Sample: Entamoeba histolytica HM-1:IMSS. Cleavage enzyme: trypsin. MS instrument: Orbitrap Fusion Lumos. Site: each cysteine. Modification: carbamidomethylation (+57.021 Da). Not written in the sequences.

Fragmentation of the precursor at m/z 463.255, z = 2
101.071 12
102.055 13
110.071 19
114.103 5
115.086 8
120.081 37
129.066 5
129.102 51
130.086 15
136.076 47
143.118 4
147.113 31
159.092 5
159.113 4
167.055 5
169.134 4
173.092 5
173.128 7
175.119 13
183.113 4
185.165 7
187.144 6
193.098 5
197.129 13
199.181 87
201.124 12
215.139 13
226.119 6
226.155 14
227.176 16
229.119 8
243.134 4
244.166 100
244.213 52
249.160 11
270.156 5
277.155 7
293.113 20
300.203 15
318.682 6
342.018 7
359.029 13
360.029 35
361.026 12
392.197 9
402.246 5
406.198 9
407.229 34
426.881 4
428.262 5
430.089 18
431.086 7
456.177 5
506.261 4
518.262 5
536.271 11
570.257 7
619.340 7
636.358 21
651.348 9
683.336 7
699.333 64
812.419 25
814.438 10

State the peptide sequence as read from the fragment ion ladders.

At charge 2+, a precursor m/z of 463.255 gives a neutral mass of 924.495 Da.

From the C-terminus, the y series, with water plus one proton (19.018) as its origin:
y1 147.113: +128.095 = K
y2 244.166: +97.053 = P
y3 407.229: +163.063 = Y
y4 536.271: +129.042 = E
y5 699.333: +163.062 = Y
y6 812.419: +113.086 = L/I
Step from the last y ion to MH+: 113.08 = L/I

Peptide: LLYEYPK | calculated mass: 924.496 Da. The masses do not tell L from I, so that choice is not read from the ladders.

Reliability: 0.99
Interpreted peaks: imm. E at 102.055, y1-H2O at 129.102, y1-NH3 at 130.086, imm. Y at 136.076, y1 at 147.113, a2 at 199.181, y2-H2O at 226.155, b2 at 227.176, y2 at 244.166, internal-LY-CO at 249.160, internal-LY at 277.155, internal-YE at 293.113, internal-LYE at 406.198, y3 at 407.229, internal-YEY at 456.177, y4-H2O at 518.262, y4 at 536.271, y5 at 699.333, y6 at 812.419